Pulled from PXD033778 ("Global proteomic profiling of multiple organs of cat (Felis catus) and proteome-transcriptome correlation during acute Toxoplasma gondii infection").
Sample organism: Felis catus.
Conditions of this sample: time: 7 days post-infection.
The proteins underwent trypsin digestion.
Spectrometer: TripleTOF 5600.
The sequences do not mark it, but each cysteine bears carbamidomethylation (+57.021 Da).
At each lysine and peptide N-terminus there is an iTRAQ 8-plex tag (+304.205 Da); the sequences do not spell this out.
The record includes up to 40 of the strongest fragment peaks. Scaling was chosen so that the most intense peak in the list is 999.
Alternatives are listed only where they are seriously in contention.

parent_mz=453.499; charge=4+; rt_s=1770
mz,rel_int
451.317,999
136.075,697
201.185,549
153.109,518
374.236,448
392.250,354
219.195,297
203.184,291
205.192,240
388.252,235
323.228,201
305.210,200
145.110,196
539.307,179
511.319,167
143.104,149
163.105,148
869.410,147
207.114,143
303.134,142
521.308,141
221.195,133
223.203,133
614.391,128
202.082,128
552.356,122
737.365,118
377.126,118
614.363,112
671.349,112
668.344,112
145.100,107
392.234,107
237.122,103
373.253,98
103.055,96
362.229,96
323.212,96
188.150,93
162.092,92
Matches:
- SFESNLNTYK (0.99)
Modifications: only the fixed ones
Calculated mass: 1809.9722 Da
Share of listed intensity explained: 36%
Bonds covered: 5 of 9
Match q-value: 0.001
Source protein: ATP-dependent 6-phosphofructokinase (PFKP, A0ABI7YTJ9)
Neutral mass: 1809.967 Da
Fragment annotation: 136.075 is immonium Y | 305.210 is cleaved tag | 392.250 is b1 | 451.317 is y1 | 511.319 is a2 | 521.308 is b2-H2O | 539.307 is b2 | 614.391 is y2 | 668.344 is b3 | 737.365 is b4-H2O